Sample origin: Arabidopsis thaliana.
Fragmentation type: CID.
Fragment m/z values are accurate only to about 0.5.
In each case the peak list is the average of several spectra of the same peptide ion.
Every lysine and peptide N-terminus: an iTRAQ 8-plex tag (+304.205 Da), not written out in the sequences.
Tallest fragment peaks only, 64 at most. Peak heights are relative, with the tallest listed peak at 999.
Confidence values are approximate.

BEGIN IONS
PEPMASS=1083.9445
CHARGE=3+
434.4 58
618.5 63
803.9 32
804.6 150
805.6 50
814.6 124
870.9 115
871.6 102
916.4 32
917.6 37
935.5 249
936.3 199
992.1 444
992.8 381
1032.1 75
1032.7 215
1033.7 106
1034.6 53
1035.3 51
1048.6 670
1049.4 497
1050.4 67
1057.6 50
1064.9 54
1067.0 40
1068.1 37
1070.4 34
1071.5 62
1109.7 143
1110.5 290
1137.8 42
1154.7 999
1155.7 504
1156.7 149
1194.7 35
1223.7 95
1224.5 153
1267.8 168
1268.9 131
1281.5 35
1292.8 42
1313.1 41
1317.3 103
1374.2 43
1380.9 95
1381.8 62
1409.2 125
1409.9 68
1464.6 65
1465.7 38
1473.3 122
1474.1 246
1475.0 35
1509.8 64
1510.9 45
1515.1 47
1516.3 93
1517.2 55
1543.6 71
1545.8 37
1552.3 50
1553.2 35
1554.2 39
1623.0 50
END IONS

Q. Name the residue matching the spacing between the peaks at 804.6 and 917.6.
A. The peaks are 113.0 apart, matching leucine or isoleucine (L/I) with residue mass 113.1.

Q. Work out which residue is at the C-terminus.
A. Arginine, i.e. R.

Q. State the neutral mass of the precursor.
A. In daltons, 3248.812, from (m/z − 1.00728) × 3.

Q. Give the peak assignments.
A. y8 (871.6), y10 +GE (1057.6), y11 +P (1154.7), y12 +I (1267.8), y13 +I (1380.9), y14 +E (1509.8), y15 +L (1623.0), y17²⁺ +YK (1109.7), y19²⁺ +LD (1223.7), y20²⁺ +D (1281.5), y23²⁺ +ALA (1409.2), b1 +E (434.4), b3 +AL (618.5), b5 +AD (804.6), b6 +L (917.6), b7 +D (1032.7), b9²⁺ +YK (814.6), b10²⁺ +L (870.9), b11²⁺ +E (935.5), b12²⁺ +I (992.1), b13²⁺ +I (1048.6), y11-NH3 (1137.8), b5 M+1 (805.6), b7 M+1 (1033.7), y11 M+1 (1155.7), y12 M+1 (1268.9), y13 M+1 (1381.8), y14 M+1 (1510.9)

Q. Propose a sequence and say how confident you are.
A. EALADLDYKLEIIPGEQGVIEVAR
Confidence: 0.99

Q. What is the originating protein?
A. 1-deoxy-D-xylulose 5-phosphate reductoisomerase, chloroplastic (DXR, Q9XFS9), residues 146 to 169.

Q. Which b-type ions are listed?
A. b1, b3, b5, b6, b7, b9, b10, b11, b12 and b13.

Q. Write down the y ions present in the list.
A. y8, y10, y11, y12, y13, y14, y15, y17, y19, y20 and y23.